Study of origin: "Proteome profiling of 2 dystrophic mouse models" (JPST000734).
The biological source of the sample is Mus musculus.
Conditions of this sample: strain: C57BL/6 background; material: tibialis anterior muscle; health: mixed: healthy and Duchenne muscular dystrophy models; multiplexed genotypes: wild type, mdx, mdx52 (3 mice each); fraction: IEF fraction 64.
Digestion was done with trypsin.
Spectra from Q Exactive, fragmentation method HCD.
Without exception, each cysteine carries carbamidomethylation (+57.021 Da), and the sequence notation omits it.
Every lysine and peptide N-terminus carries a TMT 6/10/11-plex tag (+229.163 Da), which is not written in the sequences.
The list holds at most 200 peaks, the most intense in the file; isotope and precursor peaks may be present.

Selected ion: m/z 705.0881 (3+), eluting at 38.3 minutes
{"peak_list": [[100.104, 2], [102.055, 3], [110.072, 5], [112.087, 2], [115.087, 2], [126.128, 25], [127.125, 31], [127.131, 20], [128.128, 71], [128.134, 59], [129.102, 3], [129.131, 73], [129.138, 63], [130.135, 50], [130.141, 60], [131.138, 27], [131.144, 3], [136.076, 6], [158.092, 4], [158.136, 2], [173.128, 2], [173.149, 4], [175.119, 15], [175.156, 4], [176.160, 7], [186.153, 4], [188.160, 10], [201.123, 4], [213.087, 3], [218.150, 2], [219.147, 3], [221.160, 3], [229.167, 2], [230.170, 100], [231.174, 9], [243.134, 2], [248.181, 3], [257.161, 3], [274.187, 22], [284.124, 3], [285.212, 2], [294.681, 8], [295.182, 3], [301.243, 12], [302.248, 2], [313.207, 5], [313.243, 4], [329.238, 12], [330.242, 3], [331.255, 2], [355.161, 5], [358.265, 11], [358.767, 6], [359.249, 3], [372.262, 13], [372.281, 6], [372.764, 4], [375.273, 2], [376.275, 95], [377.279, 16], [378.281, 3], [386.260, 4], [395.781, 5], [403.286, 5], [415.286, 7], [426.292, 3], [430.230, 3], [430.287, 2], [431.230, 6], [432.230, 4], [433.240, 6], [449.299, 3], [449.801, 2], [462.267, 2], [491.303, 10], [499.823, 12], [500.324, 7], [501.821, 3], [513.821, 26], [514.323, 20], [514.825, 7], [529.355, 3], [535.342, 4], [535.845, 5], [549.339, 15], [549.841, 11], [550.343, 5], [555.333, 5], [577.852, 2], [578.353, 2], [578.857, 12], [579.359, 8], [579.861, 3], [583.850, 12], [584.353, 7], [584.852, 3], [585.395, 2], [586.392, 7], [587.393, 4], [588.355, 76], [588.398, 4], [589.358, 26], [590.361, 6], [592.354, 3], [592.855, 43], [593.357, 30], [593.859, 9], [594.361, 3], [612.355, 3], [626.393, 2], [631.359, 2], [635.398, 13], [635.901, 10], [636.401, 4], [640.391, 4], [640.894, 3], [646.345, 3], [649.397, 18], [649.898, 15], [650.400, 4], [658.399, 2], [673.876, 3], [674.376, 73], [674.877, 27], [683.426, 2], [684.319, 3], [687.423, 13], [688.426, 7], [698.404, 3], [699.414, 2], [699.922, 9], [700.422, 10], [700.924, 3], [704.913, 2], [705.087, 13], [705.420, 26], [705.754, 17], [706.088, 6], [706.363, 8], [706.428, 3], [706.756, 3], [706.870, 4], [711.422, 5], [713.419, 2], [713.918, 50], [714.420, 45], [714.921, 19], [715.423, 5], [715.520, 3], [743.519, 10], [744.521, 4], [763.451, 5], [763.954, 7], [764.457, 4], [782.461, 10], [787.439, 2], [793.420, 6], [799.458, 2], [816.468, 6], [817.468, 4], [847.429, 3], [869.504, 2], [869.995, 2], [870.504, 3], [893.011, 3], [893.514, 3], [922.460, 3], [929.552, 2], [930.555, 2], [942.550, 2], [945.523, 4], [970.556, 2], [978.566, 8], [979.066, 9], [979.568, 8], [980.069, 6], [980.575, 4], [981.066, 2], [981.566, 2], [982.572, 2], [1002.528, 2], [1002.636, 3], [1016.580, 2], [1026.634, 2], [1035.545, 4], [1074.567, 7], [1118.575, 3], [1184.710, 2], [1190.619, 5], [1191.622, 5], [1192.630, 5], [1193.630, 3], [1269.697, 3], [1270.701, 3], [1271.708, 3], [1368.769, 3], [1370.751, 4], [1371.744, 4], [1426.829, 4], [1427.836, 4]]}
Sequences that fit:
1. VGKPGEASIEVPDK (0.99)
PTMs: only the fixed ones | Molecular formula: C86[13C]12H164N19[15N]3O28 | Calculated monoisotopic mass: 2112.2399 Da | Error: +1.2 ppm | Share of listed intensity explained: 71% | Backbone bonds with an ion: 12 of 13 | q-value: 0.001 | Taxon: Mus musculus | Residues whose order the peaks leave open: P4-G5
Peak identities: 102.06 (imm E), 126.13 (tag reporter), 127.13 (tag reporter), 127.13 (tag reporter), 128.13 (tag reporter), 128.13 (tag reporter), 129.13 (tag reporter), 129.14 (tag reporter), 130.14 (tag reporter), 130.14 (tag reporter), 131.14 (tag reporter), 131.14 (tag reporter), 173.13 (internal-SI-CO), 201.12 (internal-SI), 213.09 (internal-PD), 230.17 (whole tag), 231.17 (whole tag isotope), 243.13 (internal-IE), 284.12 (internal-PGE), 294.68 (y3++), 295.18 (y3++ isotope), 301.24 (a1), 302.25 (a1 isotope), 329.24 (b1), 330.24 (b1 isotope), 355.16 (internal-PGEA), 358.27 (a2), 359.25 (y1-NH3), 372.26 (b3++), 372.76 (b3++ isotope), 376.28 (y1), 377.28 (y1 isotope), 378.28 (y1 2nd isotope), 386.26 (b2), 415.29 (internal-GK), 449.30 (b5++), 449.80 (b5++ isotope), 491.30 (y2), 513.82 (b6++), 514.32 (b6++ isotope), 514.83 (b6++ 2nd isotope), 549.34 (b7++), 549.84 (b7++ isotope), 550.34 (b7++ 2nd isotope), 583.85 (b8-H2O++), 584.35 (b8-H2O++ isotope), 584.85 (b8-H2O++ 2nd isotope), 588.36 (y3), 589.36 (y3 isotope), 590.36 (y3 2nd isotope), 592.86 (b8++), 593.36 (b8++ isotope), 593.86 (b8++ 2nd isotope), 594.36 (b8++ 3rd isotope), 640.39 (b9-H2O++), 640.89 (b9-H2O++ isotope), 649.40 (b9++), 649.90 (b9++ isotope), 650.40 (b9++ 2nd isotope), 687.42 (y4), 688.43 (y4 isotope), 705.09 (p+++), 705.42 (p+++ isotope), 705.75 (p+++ 2nd isotope), 706.09 (p+++ 3rd isotope), 713.92 (b10++), 714.42 (b10++ isotope), 714.92 (b10++ 2nd isotope), 715.42 (b10++ 3rd isotope), 715.52 (a3), 743.52 (b3), 744.52 (b3 isotope), 763.45 (b11++), 763.95 (b11++ isotope), 764.46 (b11++ 2nd isotope), 816.47 (y5), 817.47 (y5 isotope), 893.01 (y13++), 893.51 (y13++ isotope), 929.55 (y6), 930.56 (y6 isotope), 1016.58 (y7), 1026.63 (b6), 1184.71 (b8), 1426.83 (b10), 1427.84 (b10 isotope)